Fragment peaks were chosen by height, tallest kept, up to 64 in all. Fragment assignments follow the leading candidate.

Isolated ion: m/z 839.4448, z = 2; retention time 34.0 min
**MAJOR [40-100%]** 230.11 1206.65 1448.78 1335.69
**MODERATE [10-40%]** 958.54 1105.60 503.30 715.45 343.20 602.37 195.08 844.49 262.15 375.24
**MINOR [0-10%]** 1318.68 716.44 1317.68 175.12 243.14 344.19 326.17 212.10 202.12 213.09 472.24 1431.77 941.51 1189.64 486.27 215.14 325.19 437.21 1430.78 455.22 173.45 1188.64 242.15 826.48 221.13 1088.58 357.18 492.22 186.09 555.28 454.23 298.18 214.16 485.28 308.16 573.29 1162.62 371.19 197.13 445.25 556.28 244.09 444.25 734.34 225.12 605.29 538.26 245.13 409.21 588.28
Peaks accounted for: 175.12 y1 +R; 262.15 y2 +S; 375.24 y3 +L; 503.30 y4 +Q; 602.37 y5 +V; 715.45 y6 +L; 844.49 y7 +E; 958.54 y8 +N; 1105.60 y9 +F; 1206.65 y10 +T; 1335.69 y11 +E; 1448.78 y12 +L; 230.11 b2 +TQ; 343.20 b3 +L; 472.24 b4 +E; 573.29 b5 +T; 245.13 y2-NH3; 485.28 y4-H2O; 486.27 y4-NH3; 826.48 y7-H2O; 941.51 y8-NH3; 1088.58 y9-NH3; 1188.64 y10-H2O; 1189.64 y10-NH3; 1317.68 y11-H2O; 1318.68 y11-NH3; 1430.78 y12-H2O; 1431.77 y12-NH3; 212.10 b2-H2O; 213.09 b2-NH3; 325.19 b3-H2O; 326.17 b3-NH3; 454.23 b4-H2O; 455.22 b4-NH3; 555.28 b5-H2O; 202.12 a2; 444.25 a4; 214.16 int QL-CO; 215.14 int LE-CO; 225.12 int LE-H2O; 242.15 int QL; 243.14 int LE; 244.09 int NE; 357.18 int NEL; 371.19 int QLE
Call: TQLETFNELVQLSR
Confidence: 99%
Mods: none
Molecular formula: C73H120N20O25
Monoisotopic mass: 1676.8733 Da
Precursor mass error: +1.0 ppm
Share of listed intensity explained: 89%
Cleavages seen: 12 of 13
From protein: 2-hydroxyglutaryl-CoA dehydratase D-component (hgdB, D5RC19)
Location: 368-381
Taxon: Fusobacterium nucleatum
Measured neutral mass: 1676.875 Da

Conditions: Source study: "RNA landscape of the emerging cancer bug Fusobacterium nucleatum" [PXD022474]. Organism(s): Fusobacterium nucleatum subsp. nucleatum ATCC 23726. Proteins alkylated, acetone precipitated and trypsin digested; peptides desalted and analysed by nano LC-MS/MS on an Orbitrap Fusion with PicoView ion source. Enzyme: trypsin. How were the spectra acquired? On Orbitrap Fusion, using HCD.